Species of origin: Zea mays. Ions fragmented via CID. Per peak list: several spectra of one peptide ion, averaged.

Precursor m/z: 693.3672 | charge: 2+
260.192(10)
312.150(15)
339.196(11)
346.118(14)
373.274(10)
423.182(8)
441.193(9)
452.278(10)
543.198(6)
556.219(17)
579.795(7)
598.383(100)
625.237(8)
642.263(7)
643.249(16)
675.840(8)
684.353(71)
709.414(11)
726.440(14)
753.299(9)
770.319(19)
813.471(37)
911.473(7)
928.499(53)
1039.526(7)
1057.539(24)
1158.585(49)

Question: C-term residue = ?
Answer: That is lysine (K).

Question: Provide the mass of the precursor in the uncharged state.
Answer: Taking the proton mass 1.00728 off the m/z and then multiplying by 2 gives 1384.720 Da.

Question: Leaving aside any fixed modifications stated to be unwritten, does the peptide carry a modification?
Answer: No modifications to list.

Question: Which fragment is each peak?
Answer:
260.192 → y2 +LK
373.274 → y3 +L
598.383 → y5 +PQ
726.440 → y6 +Q
813.471 → y7 +S
928.499 → y8 +D
1057.539 → y9 +E
1158.585 → y10 +T
579.795 → y10++
709.414 → y6-NH3
911.473 → y8-NH3
1039.526 → y9-H2O
312.150 → b3-NH3
441.193 → b4-NH3
556.219 → b5-NH3
642.263 → b6-H2O
643.249 → b6-NH3
770.319 → b7-H2O
684.353 → precursor-H2O++
339.196 → internal PQL
346.118 → internal TED
452.278 → internal PQLL

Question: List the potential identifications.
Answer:
1. QVTEDSQPQLLK, probability 99%

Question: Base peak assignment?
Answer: For m/z 598.383, the assignment is y5: the last 5 residues (PQLLK), charge 1+.

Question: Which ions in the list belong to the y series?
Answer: y2, y3, y5, y6, y7, y8, y9 and y10.